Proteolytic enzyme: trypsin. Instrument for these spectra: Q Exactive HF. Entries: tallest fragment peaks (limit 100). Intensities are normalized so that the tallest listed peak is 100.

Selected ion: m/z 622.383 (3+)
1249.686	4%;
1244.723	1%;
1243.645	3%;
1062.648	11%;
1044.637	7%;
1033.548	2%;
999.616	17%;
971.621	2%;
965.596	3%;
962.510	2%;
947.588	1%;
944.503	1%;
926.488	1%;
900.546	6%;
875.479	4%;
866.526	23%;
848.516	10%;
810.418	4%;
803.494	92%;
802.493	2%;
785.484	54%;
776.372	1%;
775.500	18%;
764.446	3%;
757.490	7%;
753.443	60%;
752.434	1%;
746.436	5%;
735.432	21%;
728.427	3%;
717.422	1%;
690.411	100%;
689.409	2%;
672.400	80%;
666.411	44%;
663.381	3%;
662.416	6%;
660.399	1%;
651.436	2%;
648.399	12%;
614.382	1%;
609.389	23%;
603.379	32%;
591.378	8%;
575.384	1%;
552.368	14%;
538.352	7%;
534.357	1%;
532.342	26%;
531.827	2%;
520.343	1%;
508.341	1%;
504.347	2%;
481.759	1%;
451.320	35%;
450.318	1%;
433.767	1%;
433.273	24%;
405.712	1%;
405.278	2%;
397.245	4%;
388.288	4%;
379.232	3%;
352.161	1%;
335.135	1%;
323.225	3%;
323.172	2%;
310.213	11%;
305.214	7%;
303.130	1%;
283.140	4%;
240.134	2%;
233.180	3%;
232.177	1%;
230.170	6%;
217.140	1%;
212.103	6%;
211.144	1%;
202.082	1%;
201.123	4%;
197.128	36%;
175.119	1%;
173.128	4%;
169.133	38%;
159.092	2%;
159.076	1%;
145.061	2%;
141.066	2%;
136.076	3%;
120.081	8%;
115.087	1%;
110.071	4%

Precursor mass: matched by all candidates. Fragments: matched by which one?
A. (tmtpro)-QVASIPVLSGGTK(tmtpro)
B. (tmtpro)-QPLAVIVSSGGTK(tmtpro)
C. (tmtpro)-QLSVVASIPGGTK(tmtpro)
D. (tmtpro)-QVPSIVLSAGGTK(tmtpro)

A
How many b and y ions does each candidate match? 17 for A, 6 for B, 6 for C and 6 for D.

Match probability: 99%
Fragment assignments:
* 141.066 = int(AS-H2O)
* 145.061 = int(SG)
* 159.076 = int(AS)
* 169.133 = int(PV-CO)
* 173.128 = int(SI-CO)
* 197.128 = int(PV)
* 201.123 = int(SI)
* 202.082 = int(SGG)
* 211.144 = int(IP)
* 303.130 = int(SGGT)
* 305.214 = whole tag
* 310.213 = int(IPV)
* 397.245 = int(SIPV)
* 405.278 = a1+
* 433.273 = b1+
* 433.767 = y6++
* 451.320 = y1+
* 504.347 = a2+
* 531.827 = y8++
* 532.342 = b2+
* 534.357 = y2-H2O+
* 552.368 = y2+
* 575.384 = a3+
* 591.378 = y3-H2O+
* 603.379 = b3+
* 609.389 = y3+
* 648.399 = y4-H2O+
* 662.416 = a4+
* 666.411 = y4+
* 672.400 = b4-H2O+
* 690.411 = b4+
* 735.432 = y5-H2O+
* 753.443 = y5+
* 775.500 = a5+
* 785.484 = b5-H2O+
* 803.494 = b5+
* 848.516 = y6-H2O+
* 866.526 = y6+
* 900.546 = b6+
* 947.588 = y7-H2O+
* 965.596 = y7+
* 971.621 = a7+
* 999.616 = b7+
* 1044.637 = y8-H2O+
* 1062.648 = y8+